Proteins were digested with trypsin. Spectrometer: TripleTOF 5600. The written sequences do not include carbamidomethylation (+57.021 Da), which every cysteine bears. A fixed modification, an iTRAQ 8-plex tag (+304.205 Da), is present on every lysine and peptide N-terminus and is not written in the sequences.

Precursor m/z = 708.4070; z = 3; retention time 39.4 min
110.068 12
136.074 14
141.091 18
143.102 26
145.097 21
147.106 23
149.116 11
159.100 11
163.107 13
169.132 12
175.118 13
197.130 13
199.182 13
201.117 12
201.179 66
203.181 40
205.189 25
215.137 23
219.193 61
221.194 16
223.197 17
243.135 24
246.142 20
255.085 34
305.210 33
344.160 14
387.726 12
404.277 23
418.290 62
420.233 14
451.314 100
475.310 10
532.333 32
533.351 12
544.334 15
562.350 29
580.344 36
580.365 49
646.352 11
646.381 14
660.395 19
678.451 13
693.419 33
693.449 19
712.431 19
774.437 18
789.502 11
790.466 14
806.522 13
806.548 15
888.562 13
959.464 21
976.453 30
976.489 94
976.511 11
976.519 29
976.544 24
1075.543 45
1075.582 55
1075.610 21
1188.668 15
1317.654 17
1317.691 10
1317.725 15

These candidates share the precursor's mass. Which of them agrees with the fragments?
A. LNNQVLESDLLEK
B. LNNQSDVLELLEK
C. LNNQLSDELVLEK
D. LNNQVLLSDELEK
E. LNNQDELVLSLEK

B fits best. The b and y ions that match come to 9 for A, 12 for B, 7 for C, 7 for D and 7 for E.

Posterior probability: 0.99
Fragment ions: 451.314 = y1, 976.489 = b6, 418.290 = b1, 1075.582 = b7, 580.365 = y2, 305.210 = tag ion, 532.333 = b2, 562.350 = y2-H2O, 959.464 = b6-NH3, 693.449 = y3, 774.437 = b4, 1188.668 = b8, 646.381 = b3, 806.522 = y4, 789.502 = y4-NH3, 1317.691 = b9